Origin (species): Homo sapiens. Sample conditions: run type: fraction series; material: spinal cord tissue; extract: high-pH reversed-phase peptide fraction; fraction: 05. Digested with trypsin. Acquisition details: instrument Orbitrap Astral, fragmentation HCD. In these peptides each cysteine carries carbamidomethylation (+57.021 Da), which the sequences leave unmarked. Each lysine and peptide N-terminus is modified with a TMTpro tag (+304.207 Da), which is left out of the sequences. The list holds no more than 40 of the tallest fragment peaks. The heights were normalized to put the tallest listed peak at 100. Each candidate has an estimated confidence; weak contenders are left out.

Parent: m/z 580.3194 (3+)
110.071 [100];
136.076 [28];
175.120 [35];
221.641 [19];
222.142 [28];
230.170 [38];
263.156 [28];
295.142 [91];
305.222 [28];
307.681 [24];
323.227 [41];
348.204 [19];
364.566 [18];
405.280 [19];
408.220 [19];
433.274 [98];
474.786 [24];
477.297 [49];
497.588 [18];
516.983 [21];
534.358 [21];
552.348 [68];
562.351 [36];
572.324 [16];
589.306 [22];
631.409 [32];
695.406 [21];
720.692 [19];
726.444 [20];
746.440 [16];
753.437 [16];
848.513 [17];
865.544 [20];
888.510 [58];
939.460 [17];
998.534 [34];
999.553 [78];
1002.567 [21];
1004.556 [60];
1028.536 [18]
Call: HM[Oxidation]LQVDPM[Oxidation]K (prob. 0.85); else none of these (prob. 0.15)
Modifications: oxidation on M2 and oxidation on M8
Elemental formula: C63[13C]14H129N15[15N]4O21S2
Theoretical neutral mass: 1737.9403 Da
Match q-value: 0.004
From protein: 5'-AMP-activated protein kinase catalytic subunit alpha-1 (PRKAA1, Q13131)
Position in protein: 258-266
Observed mass: 1737.936 Da
Stretches of unproven order: L3-D6, P7-K9
Fragment annotation: 695.406 (y3); 348.204 (y3²⁺); 221.641 (b1²⁺); 589.306 (b2); 534.358 (y2-CH4SO); 631.409 (y3-CH4SO); 746.440 (y4-CH4SO); 110.071 (Imm-H)